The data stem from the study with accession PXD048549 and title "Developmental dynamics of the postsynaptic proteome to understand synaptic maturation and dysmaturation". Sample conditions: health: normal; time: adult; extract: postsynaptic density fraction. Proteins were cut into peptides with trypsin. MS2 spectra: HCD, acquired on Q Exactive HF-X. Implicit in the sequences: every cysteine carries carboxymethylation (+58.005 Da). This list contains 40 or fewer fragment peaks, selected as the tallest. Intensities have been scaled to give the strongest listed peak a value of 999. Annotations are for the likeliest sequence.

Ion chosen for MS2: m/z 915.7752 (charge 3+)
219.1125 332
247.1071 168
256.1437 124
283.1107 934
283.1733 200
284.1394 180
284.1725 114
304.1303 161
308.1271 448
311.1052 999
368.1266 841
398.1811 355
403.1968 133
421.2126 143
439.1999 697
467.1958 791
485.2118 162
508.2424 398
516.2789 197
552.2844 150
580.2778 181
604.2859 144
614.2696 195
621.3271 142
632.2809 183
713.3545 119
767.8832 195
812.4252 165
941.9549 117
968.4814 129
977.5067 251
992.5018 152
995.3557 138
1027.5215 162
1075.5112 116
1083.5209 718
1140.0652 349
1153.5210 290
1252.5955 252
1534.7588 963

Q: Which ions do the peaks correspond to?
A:
  308.1271 y2
  421.2126 y3
  508.2424 y4
  621.3271 y5
  992.5018 y9
  1153.5210 y10
  1252.5955 y11
  1534.7588 y14
  767.8832 y14^2
  941.9549 y17^2
  1083.5209 y19^2
  1140.0652 y20^2
  311.1052 b2
  368.1266 b3
  467.1958 b4
  580.2778 b5
  247.1071 b2-64
  304.1303 b3-64
  403.1968 b4-64
  516.2789 b5-64
  283.1107 a2
  439.1999 a4
  552.2844 a5
  256.1437 internal PW-28
  284.1394 internal PW
  398.1811 internal PWN
  485.2118 internal PWNS
  632.2809 internal PWNSF

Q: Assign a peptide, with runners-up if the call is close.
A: M(ox)YGVLPWNSFPGKVCGSNLLSICK (0.99)

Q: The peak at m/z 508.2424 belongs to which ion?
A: It is y4 at m/z 508.2424: the last 4 residues (SICK), charge 1+.